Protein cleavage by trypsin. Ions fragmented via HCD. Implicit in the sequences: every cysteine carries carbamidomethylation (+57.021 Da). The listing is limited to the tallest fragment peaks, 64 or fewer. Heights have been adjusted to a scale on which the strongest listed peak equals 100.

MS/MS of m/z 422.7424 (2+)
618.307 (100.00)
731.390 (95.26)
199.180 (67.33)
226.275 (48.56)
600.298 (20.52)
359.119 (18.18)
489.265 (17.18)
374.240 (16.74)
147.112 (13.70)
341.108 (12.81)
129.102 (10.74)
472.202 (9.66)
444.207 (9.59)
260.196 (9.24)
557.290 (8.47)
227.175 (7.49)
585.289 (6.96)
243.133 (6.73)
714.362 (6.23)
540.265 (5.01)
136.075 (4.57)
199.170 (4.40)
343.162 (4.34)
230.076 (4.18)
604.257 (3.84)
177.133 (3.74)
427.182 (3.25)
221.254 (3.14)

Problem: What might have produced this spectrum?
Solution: ILEDNLK
Chance of being right: 0.99

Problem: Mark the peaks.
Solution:
* 147.112 = y1
* 260.196 = y2
* 374.240 = y3
* 489.265 = y4
* 618.307 = y5
* 731.390 = y6
* 227.175 = b2
* 585.289 = b5
* 129.102 = y1-H2O
* 600.298 = y5-H2O
* 714.362 = y6-NH3
* 199.180 = a2
* 557.290 = a5
* 230.076 = internal DN
* 243.133 = internal LE
* 341.108 = internal EDN-H2O
* 343.162 = internal DNL
* 359.119 = internal EDN
* 472.202 = internal LEDN

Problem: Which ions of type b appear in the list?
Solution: b2 and b5.

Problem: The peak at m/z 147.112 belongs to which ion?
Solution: Identity of m/z 147.112: y1 - the last residue (K), charge 1+.

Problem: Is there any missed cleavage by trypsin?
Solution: Missed sites: 0.